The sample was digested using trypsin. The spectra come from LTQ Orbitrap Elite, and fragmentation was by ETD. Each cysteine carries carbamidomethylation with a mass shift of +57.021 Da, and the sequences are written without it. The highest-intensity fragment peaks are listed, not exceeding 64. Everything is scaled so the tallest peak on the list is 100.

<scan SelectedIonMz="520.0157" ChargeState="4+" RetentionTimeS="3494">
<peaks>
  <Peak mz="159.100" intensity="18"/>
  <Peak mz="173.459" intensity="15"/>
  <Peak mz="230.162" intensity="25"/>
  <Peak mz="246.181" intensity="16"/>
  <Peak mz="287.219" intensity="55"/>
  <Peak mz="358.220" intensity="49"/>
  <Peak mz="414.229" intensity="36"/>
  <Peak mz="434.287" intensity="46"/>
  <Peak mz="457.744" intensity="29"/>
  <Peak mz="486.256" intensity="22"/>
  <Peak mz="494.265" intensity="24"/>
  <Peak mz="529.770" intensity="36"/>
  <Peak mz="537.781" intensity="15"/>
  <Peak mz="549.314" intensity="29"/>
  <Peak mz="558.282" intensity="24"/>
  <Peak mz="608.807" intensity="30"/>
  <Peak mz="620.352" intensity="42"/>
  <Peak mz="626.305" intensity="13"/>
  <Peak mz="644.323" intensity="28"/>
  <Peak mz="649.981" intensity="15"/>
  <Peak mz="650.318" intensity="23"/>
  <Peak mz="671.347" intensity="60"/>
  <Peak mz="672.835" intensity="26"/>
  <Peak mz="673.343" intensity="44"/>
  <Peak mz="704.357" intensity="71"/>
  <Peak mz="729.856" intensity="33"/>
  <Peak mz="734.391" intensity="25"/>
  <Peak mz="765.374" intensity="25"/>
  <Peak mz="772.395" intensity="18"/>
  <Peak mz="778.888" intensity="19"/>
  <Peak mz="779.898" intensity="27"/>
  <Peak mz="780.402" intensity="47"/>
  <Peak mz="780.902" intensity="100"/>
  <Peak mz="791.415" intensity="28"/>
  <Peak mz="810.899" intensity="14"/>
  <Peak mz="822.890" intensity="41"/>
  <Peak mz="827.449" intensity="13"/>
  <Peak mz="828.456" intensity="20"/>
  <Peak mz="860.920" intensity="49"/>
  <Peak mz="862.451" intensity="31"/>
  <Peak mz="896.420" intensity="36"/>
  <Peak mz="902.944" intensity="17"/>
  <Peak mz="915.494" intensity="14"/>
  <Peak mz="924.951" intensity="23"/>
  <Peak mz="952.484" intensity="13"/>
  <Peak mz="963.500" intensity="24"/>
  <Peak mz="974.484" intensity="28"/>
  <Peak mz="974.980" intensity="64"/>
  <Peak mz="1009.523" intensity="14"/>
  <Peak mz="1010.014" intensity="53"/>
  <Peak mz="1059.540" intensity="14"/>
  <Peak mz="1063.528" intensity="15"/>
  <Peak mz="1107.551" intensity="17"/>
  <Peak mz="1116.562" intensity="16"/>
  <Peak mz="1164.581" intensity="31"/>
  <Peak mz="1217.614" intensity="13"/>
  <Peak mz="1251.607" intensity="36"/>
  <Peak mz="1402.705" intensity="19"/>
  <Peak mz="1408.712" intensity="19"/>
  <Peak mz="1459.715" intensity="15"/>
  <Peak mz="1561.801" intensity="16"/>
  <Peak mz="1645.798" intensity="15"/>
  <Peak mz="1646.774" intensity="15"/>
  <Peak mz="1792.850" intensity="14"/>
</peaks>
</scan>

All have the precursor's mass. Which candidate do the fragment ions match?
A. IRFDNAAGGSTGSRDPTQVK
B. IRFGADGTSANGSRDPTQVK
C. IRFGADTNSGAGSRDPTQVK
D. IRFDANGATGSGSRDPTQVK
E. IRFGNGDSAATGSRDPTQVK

Answer: D

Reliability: confident
Labelled peaks:
- z2+, 230.162
- y2+, 246.181
- c2+, 287.219
- z3+, 358.220
- z7++, 414.229
- c3+, 434.287
- z8++, 457.744
- z9++, 486.256
- z10++, 529.770
- c4+, 549.314
- z11++, 558.282
- z12++, 608.807
- c5+, 620.352
- c13++, 626.305
- z13++, 644.323
- z6+, 671.347
- z14++, 672.835
- c14++, 704.357
- z15++, 729.856
- c6+, 734.391
- z16++, 765.374
- c7+, 791.415
- z17++, 822.890
- z7+, 827.449
- z7+H+, 828.456
- c17++, 860.920
- c8+, 862.451
- z18++, 896.420
- z8+H+, 915.494
- c18++, 924.951
- c9+, 963.500
- c19++, 974.484
- c19++ isotope, 974.980
- z10+H+, 1059.540
- c11+, 1107.551
- z11+H+, 1116.562
- c12+, 1164.581
- z12+H+, 1217.614
- c13+, 1251.607
- z15+H+, 1459.715
- z18+H+, 1792.850